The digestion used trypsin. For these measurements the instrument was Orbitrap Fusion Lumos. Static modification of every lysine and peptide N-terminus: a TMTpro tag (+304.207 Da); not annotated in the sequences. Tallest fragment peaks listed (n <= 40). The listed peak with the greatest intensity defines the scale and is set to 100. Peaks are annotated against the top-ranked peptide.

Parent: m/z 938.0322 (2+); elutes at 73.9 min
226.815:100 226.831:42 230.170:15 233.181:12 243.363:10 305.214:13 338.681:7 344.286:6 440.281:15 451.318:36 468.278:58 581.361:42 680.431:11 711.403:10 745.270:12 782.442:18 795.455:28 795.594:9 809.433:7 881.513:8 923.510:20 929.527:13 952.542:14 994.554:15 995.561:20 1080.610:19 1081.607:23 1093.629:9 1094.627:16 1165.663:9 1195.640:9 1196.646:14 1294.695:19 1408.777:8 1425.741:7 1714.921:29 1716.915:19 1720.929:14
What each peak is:
451.32 → y1 +K
711.40 → y3 +EM
782.44 → y4 +A
881.51 → y5 +V
952.54 → y6 +A
1080.61 → y8 +GA
1195.64 → y9 +D
1294.70 → y10 +V
468.28 → b1 +Y
581.36 → b2 +I
680.43 → b3 +V
795.46 → b4 +D
923.51 → b6 +GA
994.55 → b7 +A
1093.63 → b8 +V
440.28 → a1
929.53 → parent-NH3++
305.21 → cleaved tag
1081.61 → y8 13C
1196.65 → y9 13C
Candidate sequences:
- YIVDGAAVAEMK (99%)
Molecular formula: C72[13C]14H141N15[15N]4O24S
Precursor mass error: +1.6 ppm
Matched intensity: 54%
Bond coverage: 9 of 11
Neutral mass: 1874.050 Da
Residues whose order the peaks leave open: G5-A6, E10-M11